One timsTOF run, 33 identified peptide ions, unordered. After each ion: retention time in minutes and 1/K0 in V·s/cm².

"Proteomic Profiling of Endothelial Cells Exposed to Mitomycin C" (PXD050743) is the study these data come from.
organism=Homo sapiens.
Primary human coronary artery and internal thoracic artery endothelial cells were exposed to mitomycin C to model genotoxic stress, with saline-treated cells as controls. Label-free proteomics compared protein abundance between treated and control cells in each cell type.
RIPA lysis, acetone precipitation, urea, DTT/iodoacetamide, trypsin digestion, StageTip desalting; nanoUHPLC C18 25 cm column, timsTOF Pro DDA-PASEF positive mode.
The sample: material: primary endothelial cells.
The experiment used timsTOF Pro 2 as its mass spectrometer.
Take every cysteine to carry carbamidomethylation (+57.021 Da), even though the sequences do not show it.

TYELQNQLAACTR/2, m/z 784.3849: 24.6 min, 1/K0 1.055
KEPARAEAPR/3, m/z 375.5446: 5.5 min, 1/K0 0.775
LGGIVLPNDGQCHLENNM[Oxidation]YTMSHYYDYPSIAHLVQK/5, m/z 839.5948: 49.3 min, 1/K0 1.032
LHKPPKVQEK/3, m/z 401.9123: 5.8 min, 1/K0 0.758
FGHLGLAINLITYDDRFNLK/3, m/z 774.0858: 55.2 min, 1/K0 0.995
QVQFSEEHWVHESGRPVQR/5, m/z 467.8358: 18.7 min, 1/K0 0.814
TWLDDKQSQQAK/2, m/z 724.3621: 12.2 min, 1/K0 1.031
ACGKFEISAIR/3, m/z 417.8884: 22.4 min, 1/K0 0.794
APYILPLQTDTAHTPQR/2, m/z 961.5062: 34.5 min, 1/K0 1.223
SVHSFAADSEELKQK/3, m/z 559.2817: 12.8 min, 1/K0 0.880
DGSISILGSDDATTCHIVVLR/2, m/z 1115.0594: 47.3 min, 1/K0 1.312
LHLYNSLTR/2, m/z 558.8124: 20.1 min, 1/K0 0.931
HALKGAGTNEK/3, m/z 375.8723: 0.1 min, 1/K0 0.738
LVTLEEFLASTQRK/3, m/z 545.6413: 52.5 min, 1/K0 0.870
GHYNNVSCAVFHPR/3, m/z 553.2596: 15.7 min, 1/K0 0.866
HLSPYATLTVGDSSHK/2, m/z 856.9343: 20.2 min, 1/K0 1.141
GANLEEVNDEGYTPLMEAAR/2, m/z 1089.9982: 39.9 min, 1/K0 1.220
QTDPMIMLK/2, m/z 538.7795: 32.5 min, 1/K0 0.927
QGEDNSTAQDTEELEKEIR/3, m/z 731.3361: 25.0 min, 1/K0 0.962
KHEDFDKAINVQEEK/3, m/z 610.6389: 12.4 min, 1/K0 0.883
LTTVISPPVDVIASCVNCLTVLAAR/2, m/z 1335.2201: 62.9 min, 1/K0 1.415
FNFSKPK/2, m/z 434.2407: 12.7 min, 1/K0 0.798
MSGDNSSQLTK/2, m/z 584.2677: 7.7 min, 1/K0 0.922
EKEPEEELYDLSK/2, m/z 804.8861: 25.7 min, 1/K0 1.051
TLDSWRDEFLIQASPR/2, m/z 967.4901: 45.6 min, 1/K0 1.138
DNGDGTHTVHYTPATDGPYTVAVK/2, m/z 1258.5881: 23.8 min, 1/K0 1.312
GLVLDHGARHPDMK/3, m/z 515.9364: 11.3 min, 1/K0 0.841
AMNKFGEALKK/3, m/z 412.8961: 11.3 min, 1/K0 0.723
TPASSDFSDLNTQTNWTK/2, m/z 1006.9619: 32.0 min, 1/K0 1.173
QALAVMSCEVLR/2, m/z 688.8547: 37.2 min, 1/K0 0.998
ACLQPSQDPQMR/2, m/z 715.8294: 13.5 min, 1/K0 0.993
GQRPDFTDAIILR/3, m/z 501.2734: 37.9 min, 1/K0 0.806
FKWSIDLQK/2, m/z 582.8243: 35.2 min, 1/K0 0.929